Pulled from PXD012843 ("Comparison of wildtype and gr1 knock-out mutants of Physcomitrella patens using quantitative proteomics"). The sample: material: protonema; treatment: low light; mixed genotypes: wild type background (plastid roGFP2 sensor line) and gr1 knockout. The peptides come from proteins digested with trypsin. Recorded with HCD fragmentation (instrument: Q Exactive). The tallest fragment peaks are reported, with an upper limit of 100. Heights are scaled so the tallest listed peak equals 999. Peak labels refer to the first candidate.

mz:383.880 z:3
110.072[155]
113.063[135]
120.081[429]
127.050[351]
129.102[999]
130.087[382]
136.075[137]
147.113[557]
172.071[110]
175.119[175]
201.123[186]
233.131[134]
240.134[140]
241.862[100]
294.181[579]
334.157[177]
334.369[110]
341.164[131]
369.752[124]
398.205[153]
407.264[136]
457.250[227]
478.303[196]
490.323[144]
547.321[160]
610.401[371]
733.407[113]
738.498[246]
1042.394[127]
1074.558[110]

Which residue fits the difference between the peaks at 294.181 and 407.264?
The two peaks differ by 113.083; this matches leucine or isoleucine (L/I), residue mass 113.084.

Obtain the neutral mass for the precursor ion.
1148.618 Da; that is (m/z − 1.00728) times 3.

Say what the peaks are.
147.11 is y1 +K, 294.18 is y2 +F, 407.26 is y3 +L, 478.30 is y4 +A, 129.10 is b2++ +KK, 130.09 is y1-NH3, 172.07 is int(GN), 120.08 is F immonium

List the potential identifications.
KKEDGNALFK
Estimated confidence: 0.99

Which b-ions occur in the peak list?
b2.

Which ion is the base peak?
m/z 129.102, ion b2++, the first 2 residues (KK), charge 2+.